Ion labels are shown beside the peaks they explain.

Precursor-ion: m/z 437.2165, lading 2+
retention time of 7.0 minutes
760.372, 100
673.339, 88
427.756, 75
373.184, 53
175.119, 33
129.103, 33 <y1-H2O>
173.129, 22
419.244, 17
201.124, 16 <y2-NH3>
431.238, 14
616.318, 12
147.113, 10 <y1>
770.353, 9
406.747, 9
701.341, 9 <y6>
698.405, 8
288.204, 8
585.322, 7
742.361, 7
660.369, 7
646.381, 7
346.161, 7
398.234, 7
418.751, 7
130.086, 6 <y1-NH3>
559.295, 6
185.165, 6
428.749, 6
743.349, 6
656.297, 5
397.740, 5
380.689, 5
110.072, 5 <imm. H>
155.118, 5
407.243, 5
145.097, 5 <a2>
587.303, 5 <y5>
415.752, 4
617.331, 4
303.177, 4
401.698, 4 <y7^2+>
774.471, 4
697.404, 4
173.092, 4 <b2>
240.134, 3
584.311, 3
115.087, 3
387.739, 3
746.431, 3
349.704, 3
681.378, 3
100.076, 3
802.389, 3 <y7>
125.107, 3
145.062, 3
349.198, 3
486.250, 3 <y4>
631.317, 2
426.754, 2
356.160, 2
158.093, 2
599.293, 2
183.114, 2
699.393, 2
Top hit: ATNTHMAK - probable
Calculated monoisotopic mass: 872.4174 Da; Precursor mass error: +1.2 ppm; Bonds covered: 5 of 7; Source protein: Coenzyme F420 hydrogenase subunit alpha (fruA, Q6LXG9); Taxon: Methanococcus maripaludis

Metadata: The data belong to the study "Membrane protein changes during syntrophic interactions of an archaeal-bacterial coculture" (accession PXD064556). Organisms in this study: Nitratidesulfovibrio vulgaris str. Hildenborough and Methanococcus maripaludis S2. Digested with trypsin. Setup: Orbitrap Exploris 480, HCD.